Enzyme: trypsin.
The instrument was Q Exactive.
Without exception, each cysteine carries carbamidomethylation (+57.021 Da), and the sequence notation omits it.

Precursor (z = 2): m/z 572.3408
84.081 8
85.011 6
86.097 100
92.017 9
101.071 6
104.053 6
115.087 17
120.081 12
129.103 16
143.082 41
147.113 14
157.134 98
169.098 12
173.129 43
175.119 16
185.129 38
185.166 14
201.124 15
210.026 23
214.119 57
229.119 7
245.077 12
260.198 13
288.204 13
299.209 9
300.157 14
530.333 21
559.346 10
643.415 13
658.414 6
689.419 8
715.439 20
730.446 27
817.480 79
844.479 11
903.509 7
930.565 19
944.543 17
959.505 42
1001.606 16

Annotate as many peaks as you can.
175.119 -> y1 +R, 288.204 -> y2 +I, 530.333 -> y4 +IE, 643.415 -> y5 +I, 730.446 -> y6 +S, 817.480 -> y7 +S, 930.565 -> y8 +L, 1001.606 -> y9 +A, 143.082 -> b2 +AA, 214.119 -> b3 +A, 115.087 -> a2, 157.134 -> int AL-CO, 173.129 -> int LS-CO, 185.129 -> int AL, 201.124 -> int LS, 86.097 -> immonium L/I

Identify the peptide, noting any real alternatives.
AAALSSIIEIR (prob. 99%)

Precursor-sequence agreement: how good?
Against the calculated m/z of 572.3402, the error is +1.0 ppm.

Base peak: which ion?
What appears at m/z 86.097 is immonium L/I, namely the immonium ion of leucine or isoleucine.

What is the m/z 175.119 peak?
It is y1 at m/z 175.119: the last residue (R), charge 1+.